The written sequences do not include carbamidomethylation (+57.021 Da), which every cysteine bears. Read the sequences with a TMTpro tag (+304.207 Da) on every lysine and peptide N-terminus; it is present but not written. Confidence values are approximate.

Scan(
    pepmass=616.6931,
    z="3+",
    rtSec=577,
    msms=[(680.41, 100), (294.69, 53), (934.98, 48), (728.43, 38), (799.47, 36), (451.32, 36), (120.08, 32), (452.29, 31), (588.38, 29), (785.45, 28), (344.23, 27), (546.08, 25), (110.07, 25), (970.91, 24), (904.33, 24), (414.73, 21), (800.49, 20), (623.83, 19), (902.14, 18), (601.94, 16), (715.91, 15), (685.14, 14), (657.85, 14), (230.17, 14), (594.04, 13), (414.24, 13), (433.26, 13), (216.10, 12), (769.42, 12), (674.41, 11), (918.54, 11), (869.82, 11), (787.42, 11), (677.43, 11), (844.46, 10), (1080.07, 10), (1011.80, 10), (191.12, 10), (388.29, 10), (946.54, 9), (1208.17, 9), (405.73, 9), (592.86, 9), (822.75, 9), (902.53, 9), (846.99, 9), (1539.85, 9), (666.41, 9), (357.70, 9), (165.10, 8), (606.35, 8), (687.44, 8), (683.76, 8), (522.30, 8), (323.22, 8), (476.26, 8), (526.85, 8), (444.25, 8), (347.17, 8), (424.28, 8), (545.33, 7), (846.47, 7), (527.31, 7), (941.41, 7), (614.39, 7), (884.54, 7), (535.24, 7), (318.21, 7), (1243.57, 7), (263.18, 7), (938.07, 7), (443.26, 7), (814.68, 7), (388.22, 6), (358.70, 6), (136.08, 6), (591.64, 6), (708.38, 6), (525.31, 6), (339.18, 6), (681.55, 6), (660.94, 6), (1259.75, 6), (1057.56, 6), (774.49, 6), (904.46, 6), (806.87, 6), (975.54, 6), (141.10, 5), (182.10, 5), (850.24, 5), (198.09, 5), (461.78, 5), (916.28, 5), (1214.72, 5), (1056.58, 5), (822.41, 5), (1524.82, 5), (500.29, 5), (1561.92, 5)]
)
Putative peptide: FYLAFQSVHK
Reliability: firm
Runners-up: nothing close
Modified residues: only the fixed ones
Molecular formula: C77[13C]14H136N16[15N]4O20
Calculated mass: 1847.0591 Da
Mass error: -0.9 ppm
Intensity explained: 30%
Bond coverage: 7 of 9
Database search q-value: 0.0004
Protein: WASH complex subunit 5 (WASHC5, Q12768)
Species: Homo sapiens
Measured neutral mass: 1847.057 Da
Fragment annotation: 294.69: y2^2 | 728.43: b3 | 799.47: b4 | 451.32: y1 | 120.08: imm F | 452.29: b1 | 588.38: y2 | 344.23: y3^2 | 110.07: imm H | 918.54: a5 | 946.54: b5 | 902.53: y5 | 687.44: y3 | 347.17: internal AFQ | 424.28: a1 | 443.26: y5-NH3^2 | 136.08: imm Y | 525.31: y6^2 | 1057.56: b6-NH3 | 1056.58: b6-H2O

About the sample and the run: In terms of species, the sample is from Homo sapiens. Protein cleavage by trypsin. Spectra were recorded on Orbitrap Astral using HCD fragmentation.